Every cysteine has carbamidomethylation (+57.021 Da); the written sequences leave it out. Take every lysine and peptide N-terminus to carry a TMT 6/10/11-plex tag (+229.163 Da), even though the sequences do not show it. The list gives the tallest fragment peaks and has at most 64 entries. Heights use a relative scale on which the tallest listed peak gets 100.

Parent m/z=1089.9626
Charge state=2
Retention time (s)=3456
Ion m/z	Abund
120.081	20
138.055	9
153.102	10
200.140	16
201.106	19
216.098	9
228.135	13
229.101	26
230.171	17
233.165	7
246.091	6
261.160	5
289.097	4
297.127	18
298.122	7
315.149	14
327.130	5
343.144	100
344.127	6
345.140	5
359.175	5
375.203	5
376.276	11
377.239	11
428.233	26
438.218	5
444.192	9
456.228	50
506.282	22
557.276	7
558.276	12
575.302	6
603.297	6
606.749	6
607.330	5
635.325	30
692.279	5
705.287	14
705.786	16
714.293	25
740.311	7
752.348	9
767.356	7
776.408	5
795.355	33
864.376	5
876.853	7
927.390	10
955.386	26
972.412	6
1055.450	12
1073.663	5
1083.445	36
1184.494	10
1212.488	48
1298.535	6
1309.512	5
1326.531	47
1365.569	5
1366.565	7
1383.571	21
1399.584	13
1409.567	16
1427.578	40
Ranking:
  FEECCQENTPMNIFM: 99%
PTMs: only the fixed ones
Monoisotopic mass: 2177.9093 Da
Error: +0.6 ppm
Matched intensity: 65%
Backbone bonds with an ion: 10 of 14
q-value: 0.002
From protein: Vitamin D-binding protein (Gc, P21614)
Location: 296-310
Organism: Mus musculus
Measured neutral mass: 2177.911 Da
Specificity: one end was not made by the enzyme
Interpreted peaks:
120.081 imm F
230.171 tag ion
297.127 y2
327.130 int ENT-H2O
343.144 int PMN
345.140 int ENT
359.175 int MNI
375.203 int NIF
377.239 b1
444.192 int NTPM
456.228 int PMNI
506.282 b2
603.297 int PMNIF
607.330 a3
635.325 b3
752.348 y6
767.356 a4
795.355 b4
927.390 a5
955.386 b5
1055.450 a6
1083.445 b6
1184.494 a7
1212.488 b7
1298.535 a8
1309.512 b8-NH3
1326.531 b8
1366.565 y11-H2O
1399.584 a9
1409.567 b9-H2O
1427.578 b9

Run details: organism=Mus musculus. The sample: strain: NOD; fraction: HiRIEF fraction 02. Digestion was done with trypsin. The peptide ions were fragmented by HCD; the mass spectrometer was Q Exactive HF.